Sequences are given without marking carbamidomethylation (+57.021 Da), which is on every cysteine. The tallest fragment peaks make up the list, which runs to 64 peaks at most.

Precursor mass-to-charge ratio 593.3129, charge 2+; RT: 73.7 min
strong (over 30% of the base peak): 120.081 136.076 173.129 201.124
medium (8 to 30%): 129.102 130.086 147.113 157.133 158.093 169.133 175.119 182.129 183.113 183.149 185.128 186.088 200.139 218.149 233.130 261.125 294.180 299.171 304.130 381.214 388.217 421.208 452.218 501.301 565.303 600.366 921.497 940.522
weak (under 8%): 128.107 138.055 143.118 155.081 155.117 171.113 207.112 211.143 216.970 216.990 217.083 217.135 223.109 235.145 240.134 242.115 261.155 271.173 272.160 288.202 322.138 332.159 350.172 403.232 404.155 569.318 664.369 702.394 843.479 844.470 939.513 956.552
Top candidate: SIASYVISM(ox)AK
How sure: 99%
Intensity explained: 49%
Cleavages seen: 7 of 10
Protein match: Phosphoenolpyruvate carboxylase (ppc, B4F183)
Location: 467-477
Organism: Proteus mirabilis
Termini: one end was not made by the enzyme
Stretches of unproven order: S1-I2, S4-Y5, S8-M9
Identified fragments:
- y1+, 147.113
- y2+, 218.149
- y4+, 452.218
- y5+, 565.303
- y6+, 664.369
- b2+, 201.124
- b3+, 272.160
- y1-H2O+, 129.102
- y1-NH3+, 130.086
- y2-H2O+, 200.139
- y4-CH4SO+, 388.217
- y5-CH4SO+, 501.301
- b2-H2O+, 183.113
- a2+, 173.129
- internal-ASY-H2O, 304.130
- internal-ASY, 322.138
- internal-SYV-H2O, 332.159
- internal-SYV, 350.172
- internal-ASYV, 421.208
- immonium Y, 136.076

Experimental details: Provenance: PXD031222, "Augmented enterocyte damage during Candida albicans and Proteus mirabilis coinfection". Species listed for the study: Candida albicans and Proteus mirabilis HI4320. The study asks why coinfection of enterocytes with Candida albicans and Proteus mirabilis causes more host cell damage than either microbe alone. For proteomics, P. mirabilis was grown in plain cell culture medium (KBM) or in Candida-conditioned KBM (CCM) for 5 h. Bacterial pellets (proteome) and supernatants (secretome) were analysed to compare hemolysin HpmA abundance. Sample details: strain: HI4320; medium: KBM cell culture medium; treatment: none (unconditioned medium); time: 5 h. Protease: trypsin. Acquisition instrument: Q Exactive HF.